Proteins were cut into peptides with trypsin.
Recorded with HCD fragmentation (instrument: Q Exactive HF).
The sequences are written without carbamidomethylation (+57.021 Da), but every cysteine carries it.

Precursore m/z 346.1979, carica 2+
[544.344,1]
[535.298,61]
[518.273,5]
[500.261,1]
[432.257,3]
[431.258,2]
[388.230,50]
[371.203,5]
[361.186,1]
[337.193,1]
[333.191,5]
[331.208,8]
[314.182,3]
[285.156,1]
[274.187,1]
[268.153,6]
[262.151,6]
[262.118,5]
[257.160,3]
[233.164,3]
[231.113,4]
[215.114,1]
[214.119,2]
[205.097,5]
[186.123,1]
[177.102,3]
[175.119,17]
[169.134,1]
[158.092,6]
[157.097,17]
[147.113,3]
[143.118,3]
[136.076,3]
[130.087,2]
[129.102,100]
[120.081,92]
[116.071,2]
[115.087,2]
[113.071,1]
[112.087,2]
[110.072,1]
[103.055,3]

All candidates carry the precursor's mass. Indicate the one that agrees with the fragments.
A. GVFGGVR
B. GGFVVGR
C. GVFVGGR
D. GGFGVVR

A = GVFGGVR. b and y ions matched in the spectrum: 8 for A, 4 for B, 5 for C and 3 for D.

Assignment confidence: firm, 98%
Peak assignments: y1 at 175.12 | y2 at 274.19 | y3 at 331.21 | y4 at 388.23 | y5 at 535.30 | y5²⁺ at 268.15 | b2 at 157.10 | b4 at 361.19 | y1-NH3 at 158.09 | y2-NH3 at 257.16 | y3-NH3 at 314.18 | y4-NH3 at 371.20 | y5-NH3 at 518.27 | a2 at 129.10 | a4 at 333.19 | precursor-H2O²⁺ at 337.19 | FG-CO internal at 177.10 | FG internal at 205.10 | GGV internal at 214.12 | FGG internal at 262.12 | R-NH3 immonium at 112.09 | F immonium at 120.08